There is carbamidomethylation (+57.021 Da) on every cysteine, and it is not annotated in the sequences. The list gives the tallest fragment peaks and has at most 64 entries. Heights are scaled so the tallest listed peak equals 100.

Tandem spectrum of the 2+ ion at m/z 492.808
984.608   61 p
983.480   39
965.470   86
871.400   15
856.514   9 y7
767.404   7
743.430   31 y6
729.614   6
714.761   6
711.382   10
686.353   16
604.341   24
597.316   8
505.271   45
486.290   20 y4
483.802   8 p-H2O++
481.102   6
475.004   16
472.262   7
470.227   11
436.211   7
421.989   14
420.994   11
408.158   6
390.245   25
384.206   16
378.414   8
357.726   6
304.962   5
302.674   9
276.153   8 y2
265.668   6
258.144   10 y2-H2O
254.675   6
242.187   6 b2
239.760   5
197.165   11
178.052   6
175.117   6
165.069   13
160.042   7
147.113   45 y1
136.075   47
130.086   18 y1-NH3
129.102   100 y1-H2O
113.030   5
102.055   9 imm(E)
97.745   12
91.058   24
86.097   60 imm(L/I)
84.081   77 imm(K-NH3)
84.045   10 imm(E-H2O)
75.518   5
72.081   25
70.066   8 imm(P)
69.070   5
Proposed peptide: KIKEPIEK
Probability: 0.98
Modifications: none; Molecular formula: C45H81N11O13; Calculated monoisotopic mass: 983.6015 Da; Cleavages seen: 5 of 7; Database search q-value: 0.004

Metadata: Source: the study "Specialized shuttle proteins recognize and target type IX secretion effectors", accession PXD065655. In terms of species, the sample is from Flavobacterium johnsoniae. Conditions of this sample: strain: CJ1827 (streptomycin-resistant derivative of ATCC 17061); material: cell lysate; medium: Casitone Yeast Extract (CYE); extract: anti-GFP co-immunoprecipitation after DSSO cross-linking. Digestion enzyme: trypsin. Spectra from Q Exactive Plus. The software merged each recognised isotope cluster into one peak at charge 1.